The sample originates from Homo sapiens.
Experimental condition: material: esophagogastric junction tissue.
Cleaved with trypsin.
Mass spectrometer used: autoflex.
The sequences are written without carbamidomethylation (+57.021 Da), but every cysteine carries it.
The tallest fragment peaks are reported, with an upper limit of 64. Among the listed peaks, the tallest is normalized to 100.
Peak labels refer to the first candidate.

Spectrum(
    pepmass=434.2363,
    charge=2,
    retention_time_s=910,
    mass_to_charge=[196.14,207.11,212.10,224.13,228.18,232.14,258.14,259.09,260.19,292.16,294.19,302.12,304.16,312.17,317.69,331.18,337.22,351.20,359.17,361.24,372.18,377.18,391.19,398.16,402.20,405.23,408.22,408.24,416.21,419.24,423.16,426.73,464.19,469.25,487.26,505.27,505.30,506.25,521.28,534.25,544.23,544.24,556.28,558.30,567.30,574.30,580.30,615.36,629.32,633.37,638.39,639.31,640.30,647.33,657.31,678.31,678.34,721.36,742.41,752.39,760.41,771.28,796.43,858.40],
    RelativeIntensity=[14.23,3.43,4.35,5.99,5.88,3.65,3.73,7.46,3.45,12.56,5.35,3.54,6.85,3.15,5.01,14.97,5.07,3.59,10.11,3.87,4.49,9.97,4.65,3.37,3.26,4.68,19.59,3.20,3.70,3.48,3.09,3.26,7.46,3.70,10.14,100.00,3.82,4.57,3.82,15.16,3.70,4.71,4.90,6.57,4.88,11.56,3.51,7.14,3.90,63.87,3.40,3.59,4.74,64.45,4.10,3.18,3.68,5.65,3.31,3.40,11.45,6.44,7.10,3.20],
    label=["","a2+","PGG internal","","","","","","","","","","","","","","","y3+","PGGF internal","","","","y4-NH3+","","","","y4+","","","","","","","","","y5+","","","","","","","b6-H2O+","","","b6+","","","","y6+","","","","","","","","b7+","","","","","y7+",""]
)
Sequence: AYKPGGFK [secure]
Modifications: none
Precursor mass error: -8.0 ppm
Share of listed intensity explained: 41%
Protein match: Claudin-18 (CLDN18, P56856)
Position in protein: 219-226
Taxon: Homo sapiens
Neutral mass: 866.458 Da
Termini: one end was not made by the enzyme